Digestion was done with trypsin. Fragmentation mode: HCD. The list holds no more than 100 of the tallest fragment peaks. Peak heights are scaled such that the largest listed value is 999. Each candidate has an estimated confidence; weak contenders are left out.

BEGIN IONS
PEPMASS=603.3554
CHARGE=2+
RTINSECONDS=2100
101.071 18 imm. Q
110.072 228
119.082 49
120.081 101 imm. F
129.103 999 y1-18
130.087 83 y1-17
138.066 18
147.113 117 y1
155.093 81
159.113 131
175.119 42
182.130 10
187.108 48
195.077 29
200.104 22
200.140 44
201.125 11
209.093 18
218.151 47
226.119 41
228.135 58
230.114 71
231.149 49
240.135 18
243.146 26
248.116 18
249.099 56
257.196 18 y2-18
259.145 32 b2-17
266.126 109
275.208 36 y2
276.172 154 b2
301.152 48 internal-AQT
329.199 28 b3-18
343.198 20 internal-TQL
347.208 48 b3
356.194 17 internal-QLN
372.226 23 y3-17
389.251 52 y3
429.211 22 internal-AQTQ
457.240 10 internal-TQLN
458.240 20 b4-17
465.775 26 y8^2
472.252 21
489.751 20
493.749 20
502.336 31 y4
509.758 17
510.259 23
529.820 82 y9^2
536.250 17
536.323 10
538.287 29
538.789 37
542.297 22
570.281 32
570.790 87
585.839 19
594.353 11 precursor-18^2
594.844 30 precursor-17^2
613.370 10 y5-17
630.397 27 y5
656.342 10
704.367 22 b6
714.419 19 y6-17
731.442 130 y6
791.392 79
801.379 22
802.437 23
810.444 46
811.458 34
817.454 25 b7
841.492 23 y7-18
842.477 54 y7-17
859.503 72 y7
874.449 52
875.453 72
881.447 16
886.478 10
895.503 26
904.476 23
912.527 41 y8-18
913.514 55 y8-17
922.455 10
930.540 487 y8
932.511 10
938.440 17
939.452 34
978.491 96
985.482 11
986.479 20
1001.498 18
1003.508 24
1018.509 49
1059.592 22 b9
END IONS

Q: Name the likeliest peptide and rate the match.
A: FKAQTQLNKK
Match confidence: 99%

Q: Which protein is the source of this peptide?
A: DNA topoisomerase 2-beta (TOP2B, Q02880), residues 438 to 447.

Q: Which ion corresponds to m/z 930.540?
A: Identity of m/z 930.540: y8 - the last 8 residues (AQTQLNKK), charge 1+.

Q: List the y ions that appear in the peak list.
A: y1, y2, y3, y4, y5, y6, y7, y8 and y9.